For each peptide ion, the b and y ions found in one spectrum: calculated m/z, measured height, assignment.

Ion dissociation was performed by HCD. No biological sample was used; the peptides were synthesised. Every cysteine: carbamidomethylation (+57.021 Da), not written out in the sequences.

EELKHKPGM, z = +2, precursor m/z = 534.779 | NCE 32
150.058 | 50 = y1
207.080 | 60 = y2
259.092 | 430 = b2
304.133 | 999 = y3
349.194 | 150 = y6^2
372.177 | 40 = b3
405.736 | 380 = y7^2
432.228 | 440 = y4
460.253 | 280 = b8^2
470.258 | 100 = y8^2
569.286 | 500 = y5
697.381 | 300 = y6
765.425 | 230 = b6
810.465 | 180 = y7

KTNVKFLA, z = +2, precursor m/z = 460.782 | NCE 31
203.139 | 999 = y2
230.150 | 250 = b2
350.207 | 125 = y3
359.716 | 333 = b6^2
416.258 | 625 = b7^2
443.261 | 750 = b4
478.302 | 541 = y4
571.356 | 874 = b5
577.371 | 125 = y5
691.414 | 416 = y6
718.425 | 583 = b6
792.461 | 416 = y7

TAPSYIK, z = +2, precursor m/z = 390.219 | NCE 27
147.113 | 100 = y1
173.092 | 330 = b2
260.197 | 100 = y2
304.176 | 999 = y5^2
339.695 | 30 = y6^2
423.260 | 90 = y3
510.292 | 190 = y4
607.345 | 749 = y5
678.382 | 20 = y6

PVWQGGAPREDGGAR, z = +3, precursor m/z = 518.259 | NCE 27
175.119 | 20 = y1
197.128 | 153 = b2
360.199 | 61 = y4
383.208 | 41 = b3
429.215 | 20 = y8^2
493.244 | 41 = y10^2
511.266 | 31 = b4
521.755 | 275 = y11^2
585.784 | 255 = y12^2
597.289 | 20 = b11^2
678.824 | 999 = y13^2
728.358 | 184 = y14^2